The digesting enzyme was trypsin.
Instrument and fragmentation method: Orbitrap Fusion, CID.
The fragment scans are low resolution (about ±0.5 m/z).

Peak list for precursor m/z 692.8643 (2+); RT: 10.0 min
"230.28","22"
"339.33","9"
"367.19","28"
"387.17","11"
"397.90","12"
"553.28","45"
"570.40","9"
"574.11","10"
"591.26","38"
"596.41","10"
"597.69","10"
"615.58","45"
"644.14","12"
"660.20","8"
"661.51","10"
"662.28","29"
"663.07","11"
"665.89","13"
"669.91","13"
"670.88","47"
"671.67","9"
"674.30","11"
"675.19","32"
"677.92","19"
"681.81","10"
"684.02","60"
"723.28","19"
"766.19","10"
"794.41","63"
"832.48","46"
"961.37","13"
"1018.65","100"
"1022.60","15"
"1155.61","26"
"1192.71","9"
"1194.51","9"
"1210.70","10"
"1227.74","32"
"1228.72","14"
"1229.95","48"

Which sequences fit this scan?
1. [+229.1629]-HGEK[+42.0106]APMTSR (0.99)

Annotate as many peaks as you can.
a1 at 339.33, b1 at 367.19, b5++ at 397.90, b3 at 553.28, y5 at 591.26, y6 at 662.28, precursor-H2O++ at 684.02, b4 at 723.28, b5 at 794.41, y7 at 832.48, y8 at 961.37, y9 at 1018.65, b7 at 1022.60, b9 at 1210.70

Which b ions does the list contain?
b1, b3, b4, b5, b7 and b9.

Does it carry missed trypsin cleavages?
No missed cleavages.

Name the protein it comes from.
Nuclear autoantigen Sp-100 (SP100, P23497), residues 427 to 436.

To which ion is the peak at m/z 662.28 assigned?
The peak at m/z 662.28 is the ion y6, which here means the last 6 residues (APMTSR), charge 1+.